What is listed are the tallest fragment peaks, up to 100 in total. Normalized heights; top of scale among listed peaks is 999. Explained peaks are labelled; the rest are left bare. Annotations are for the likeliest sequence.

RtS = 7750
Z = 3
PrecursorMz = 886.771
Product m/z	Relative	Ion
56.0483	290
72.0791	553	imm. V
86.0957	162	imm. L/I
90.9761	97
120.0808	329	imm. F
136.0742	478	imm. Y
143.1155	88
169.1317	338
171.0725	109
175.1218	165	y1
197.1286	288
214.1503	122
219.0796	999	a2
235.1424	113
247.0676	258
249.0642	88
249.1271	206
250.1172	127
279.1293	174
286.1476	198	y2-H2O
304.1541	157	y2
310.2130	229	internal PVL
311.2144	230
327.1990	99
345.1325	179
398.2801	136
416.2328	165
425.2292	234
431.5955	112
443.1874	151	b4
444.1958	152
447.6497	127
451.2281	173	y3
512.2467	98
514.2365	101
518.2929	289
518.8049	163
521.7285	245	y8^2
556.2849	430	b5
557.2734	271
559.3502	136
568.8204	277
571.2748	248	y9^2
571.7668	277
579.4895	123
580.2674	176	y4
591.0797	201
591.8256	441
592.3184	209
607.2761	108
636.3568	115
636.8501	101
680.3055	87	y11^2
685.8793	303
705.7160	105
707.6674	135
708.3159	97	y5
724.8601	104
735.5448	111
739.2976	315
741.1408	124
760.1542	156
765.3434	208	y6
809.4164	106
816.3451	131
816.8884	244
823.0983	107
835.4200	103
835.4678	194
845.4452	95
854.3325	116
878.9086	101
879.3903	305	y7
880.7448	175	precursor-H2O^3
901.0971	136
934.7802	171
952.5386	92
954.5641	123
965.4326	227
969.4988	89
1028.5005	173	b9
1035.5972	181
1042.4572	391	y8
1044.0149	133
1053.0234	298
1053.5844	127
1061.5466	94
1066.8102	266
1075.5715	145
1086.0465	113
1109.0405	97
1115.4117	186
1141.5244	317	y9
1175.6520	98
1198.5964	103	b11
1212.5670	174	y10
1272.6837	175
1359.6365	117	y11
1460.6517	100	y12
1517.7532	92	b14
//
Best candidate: DMPVLPEFVGLTFAVYNGQEFER
Estimated confidence: 99%
Other contenders: none close
Modified residues: none
Chemical formula: C123H180N28O36S
Calculated mass: 2657.2836 Da
Share of listed intensity explained: 37%
Backbone bonds with an ion: 15 of 22
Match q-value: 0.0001
Source protein: Small ribosomal subunit protein uS19 (rps19, I3R7Q5)
Location: 77-99
Residues the ladder does not order: D1-V4, P6-V9, G10-L11

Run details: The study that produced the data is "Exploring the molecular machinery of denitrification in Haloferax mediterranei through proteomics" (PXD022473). The analysed material came from Haloferax mediterranei ATCC 33500. Experimental condition: strain: R-4 (ATCC 33500); material: membrane fraction (detergent micelles); genotype: wild type; treatment: anaerobic with 50 mM nitrate (denitrifying); time: 6 days anaerobic incubation; medium: 20% salt water with 0.5% yeast extract; extract: Triton X-100 solubilised membrane proteins; method: reversed-phase peptide LC, positive ESI QTOF, Auto MS/MS. Protein cleavage by trypsin. The fragmentation method was CID.